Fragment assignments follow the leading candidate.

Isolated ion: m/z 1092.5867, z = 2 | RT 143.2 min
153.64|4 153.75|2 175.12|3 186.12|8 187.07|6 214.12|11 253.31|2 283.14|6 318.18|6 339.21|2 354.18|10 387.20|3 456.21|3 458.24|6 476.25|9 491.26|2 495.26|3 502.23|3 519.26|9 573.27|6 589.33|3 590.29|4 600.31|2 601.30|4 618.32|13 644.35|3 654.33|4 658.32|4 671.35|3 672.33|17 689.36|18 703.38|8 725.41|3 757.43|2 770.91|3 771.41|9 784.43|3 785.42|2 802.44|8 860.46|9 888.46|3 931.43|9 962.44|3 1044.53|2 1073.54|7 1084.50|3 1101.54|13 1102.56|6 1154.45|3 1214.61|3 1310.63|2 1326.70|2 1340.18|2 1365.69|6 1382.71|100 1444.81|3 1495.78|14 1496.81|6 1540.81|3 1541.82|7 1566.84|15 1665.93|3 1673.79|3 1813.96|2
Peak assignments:
  186.12 a2
  214.12 b2
  283.14 b3-H2O
  318.18 internal AFV
  339.21 internal PAIG
  354.18 b4-H2O
  387.20 internal IC[+57.0215]I
  491.26 a5
  495.26 y4
  502.23 b5-NH3
  519.26 b5
  600.31 b6-H2O
  601.30 b6-NH3
  618.32 b6
  658.32 y5
  671.35 b7-H2O
  672.33 b7-NH3
  689.36 b7
  771.41 y6
  784.43 b8-H2O
  785.42 b8-NH3
  802.44 b8
  931.43 y7
  1044.53 y8
  1084.50 y9-NH3
  1101.54 y9
  1214.61 y10
  1365.69 y12-NH3
  1382.71 y12
  1495.78 y13
  1566.84 y14
  1665.93 y15
Peptide call: NVSAFVAIPAIGIC[+57.0215]IYNAYK
Probability: 90%
Mods: carbamidomethylation on C14 | Bonds covered: 12 of 19

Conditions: Sample: Nematostella vectensis. Peptides were produced with trypsin as the protease. The instrument was Q Exactive, and the fragmentation method was HCD.